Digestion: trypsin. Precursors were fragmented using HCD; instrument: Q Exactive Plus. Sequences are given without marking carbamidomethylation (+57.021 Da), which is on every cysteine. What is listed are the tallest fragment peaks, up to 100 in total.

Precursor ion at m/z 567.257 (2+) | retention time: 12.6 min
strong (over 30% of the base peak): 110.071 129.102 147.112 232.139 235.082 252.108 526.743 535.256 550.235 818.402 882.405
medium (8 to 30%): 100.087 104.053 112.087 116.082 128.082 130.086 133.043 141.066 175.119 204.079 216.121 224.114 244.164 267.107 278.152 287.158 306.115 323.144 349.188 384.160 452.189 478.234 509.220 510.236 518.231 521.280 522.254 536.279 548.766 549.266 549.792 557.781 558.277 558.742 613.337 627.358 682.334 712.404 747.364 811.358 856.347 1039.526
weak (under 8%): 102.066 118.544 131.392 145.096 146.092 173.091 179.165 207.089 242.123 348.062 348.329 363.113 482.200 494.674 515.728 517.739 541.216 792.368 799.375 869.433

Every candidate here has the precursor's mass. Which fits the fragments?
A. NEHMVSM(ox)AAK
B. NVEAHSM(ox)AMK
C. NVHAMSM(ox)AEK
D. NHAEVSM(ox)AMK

The answer is D. Tally of matched b and y ions: 2 for A, 5 for B, 2 for C and 11 for D.

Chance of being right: 99%
Labelled peaks: y1 +K at 147.112, y2 +M at 278.152, y3 +A at 349.188, y6 +VSM(ox) at 682.334, y7 +E at 811.358, y8 +A at 882.405, y9^2 +H at 510.236, b2 +NH at 252.108, b3 +A at 323.144, b4 +E at 452.189, b8 at 856.347, y1-H2O at 129.102, y1-NH3 at 130.086, y7-CH4SO at 747.364, y8-CH4SO at 818.402, y9-CH4SO^2 at 478.234, b2-NH3 at 235.082, b3-NH3 at 306.115, b7-H2O^2 at 384.160, a2 at 224.114, precursor-CH4SO^2 at 535.256, precursor-NH3^2 at 558.742, imm. M at 104.053, imm. H at 110.071